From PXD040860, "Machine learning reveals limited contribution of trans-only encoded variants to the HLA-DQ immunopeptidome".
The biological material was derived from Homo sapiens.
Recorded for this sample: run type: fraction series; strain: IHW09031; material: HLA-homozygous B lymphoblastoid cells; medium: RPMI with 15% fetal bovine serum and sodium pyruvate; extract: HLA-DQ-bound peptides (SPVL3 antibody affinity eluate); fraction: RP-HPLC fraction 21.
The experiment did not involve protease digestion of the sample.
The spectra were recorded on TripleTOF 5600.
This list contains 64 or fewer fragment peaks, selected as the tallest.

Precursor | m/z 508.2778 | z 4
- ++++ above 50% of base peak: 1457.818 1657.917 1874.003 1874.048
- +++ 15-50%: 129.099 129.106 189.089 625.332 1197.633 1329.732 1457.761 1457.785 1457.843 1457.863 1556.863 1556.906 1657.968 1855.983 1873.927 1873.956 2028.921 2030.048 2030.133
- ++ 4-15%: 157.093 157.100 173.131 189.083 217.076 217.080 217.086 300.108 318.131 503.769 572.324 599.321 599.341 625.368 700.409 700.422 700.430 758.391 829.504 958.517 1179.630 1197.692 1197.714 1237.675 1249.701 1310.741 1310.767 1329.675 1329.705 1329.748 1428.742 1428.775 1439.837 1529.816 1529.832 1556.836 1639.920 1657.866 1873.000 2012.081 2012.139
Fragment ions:
y5 700.422
y9 1197.633
y9^2 599.321
y10 1310.741
y11 1457.785
y12 1556.863
y13 1657.917
y15 1874.003
y15^3 625.332
b2 157.100
y9-H2O 1179.630
y11-H2O 1439.837
y13-H2O 1639.920
y15-H2O 1855.983
a2 129.099
parent-H2O^4 503.769
parent 2030.048
int SET 318.131
Proposed sequence: GVSETVFLPREDHLFRK - 90%
Molecular formula: C92H144N26O26; Theoretical neutral mass: 2029.0745 Da; Error: +3.7 ppm; Bonds covered: 7 of 16; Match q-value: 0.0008; Protein: HLA class II histocompatibility antigen, DR alpha chain (HLA-DRA, P01903); Position in protein: 156-172; Stretches of unproven order: G1-V2, S3-E4, P9-D12, H13-K17